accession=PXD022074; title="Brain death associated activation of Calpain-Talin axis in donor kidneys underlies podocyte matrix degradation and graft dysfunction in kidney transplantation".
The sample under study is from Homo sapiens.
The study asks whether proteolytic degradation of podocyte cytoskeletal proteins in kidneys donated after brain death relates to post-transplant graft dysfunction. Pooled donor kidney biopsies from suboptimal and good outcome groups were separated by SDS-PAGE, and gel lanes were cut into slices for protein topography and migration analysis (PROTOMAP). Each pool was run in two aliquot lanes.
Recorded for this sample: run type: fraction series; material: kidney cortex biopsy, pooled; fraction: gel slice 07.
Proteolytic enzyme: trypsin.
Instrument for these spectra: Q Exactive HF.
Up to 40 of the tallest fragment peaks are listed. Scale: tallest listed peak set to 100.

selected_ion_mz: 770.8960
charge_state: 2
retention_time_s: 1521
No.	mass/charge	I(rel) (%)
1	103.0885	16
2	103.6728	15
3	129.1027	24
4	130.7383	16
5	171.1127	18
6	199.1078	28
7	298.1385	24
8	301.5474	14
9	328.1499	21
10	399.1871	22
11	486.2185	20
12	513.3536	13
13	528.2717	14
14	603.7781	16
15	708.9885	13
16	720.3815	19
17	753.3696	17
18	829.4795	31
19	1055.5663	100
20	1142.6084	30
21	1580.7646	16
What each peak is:
829.4795 → y7
1055.5663 → y9
1142.6084 → y10
720.3815 → y13^2+
199.1078 → b2
328.1499 → b3
399.1871 → b4
486.2185 → b5
129.1027 → y1-H2O
171.1127 → a2
298.1385 → internal PEA
Proposed sequence: TPEASPEPKDQTLK
ID confidence: probable, 90%
Mods: none
Chemical formula: C66H109N17O25
Intensity explained: 69%
Bond coverage: 6 of 13
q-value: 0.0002
Protein: 26S proteasome non-ATPase regulatory subunit 1 (PSMD1, Q99460)
Residues: 311-324
Neutral mass: 1539.777 Da
Residues whose order the peaks leave open: P6-E7, P8-K14